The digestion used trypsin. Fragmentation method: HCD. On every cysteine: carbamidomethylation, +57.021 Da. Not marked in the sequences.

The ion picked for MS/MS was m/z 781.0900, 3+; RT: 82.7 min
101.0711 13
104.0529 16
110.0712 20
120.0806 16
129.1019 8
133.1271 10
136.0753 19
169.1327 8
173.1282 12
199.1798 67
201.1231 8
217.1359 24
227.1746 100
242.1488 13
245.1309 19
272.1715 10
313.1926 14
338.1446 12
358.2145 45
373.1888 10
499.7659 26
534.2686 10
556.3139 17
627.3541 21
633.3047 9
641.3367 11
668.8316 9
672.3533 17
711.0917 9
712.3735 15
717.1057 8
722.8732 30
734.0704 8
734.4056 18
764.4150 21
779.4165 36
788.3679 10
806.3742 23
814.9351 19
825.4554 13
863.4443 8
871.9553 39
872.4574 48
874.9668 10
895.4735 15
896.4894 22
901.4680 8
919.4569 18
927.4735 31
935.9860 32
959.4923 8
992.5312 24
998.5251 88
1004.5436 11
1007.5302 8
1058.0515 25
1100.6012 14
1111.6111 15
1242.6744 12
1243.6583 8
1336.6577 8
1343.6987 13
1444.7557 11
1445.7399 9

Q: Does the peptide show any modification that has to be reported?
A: No.

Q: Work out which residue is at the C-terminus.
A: Arginine [R].

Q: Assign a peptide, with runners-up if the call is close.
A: LLMLQNALTTMLPHHAGLNPR
Reliability: 0.99
Runners-up: none

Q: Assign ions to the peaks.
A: 101.0711 [imm. Q], 104.0529 [imm. M], 110.0712 [imm. H], 199.1798 [a2], 217.1359 [int(LM-CO)], 227.1746 [b2], 242.1488 [int(LQ)], 245.1309 [int(LM)], 272.1715 [y2], 358.2145 [b3], 373.1888 [int(MLQ)], 499.7659 [y9++], 556.3139 [y5], 627.3541 [y6], 672.3533 [y12++], 722.8732 [y13++], 764.4150 [y7], 779.4165 [y14++], 814.9351 [y15++], 863.4443 [y16-NH3++], 871.9553 [y16++], 872.4574 [y16++ iso1], 901.4680 [y8], 927.4735 [y17-NH3++], 935.9860 [y17++], 992.5312 [y18++], 998.5251 [y9], 1058.0515 [y19++], 1111.6111 [y10], 1343.6987 [y12], 1444.7557 [y13]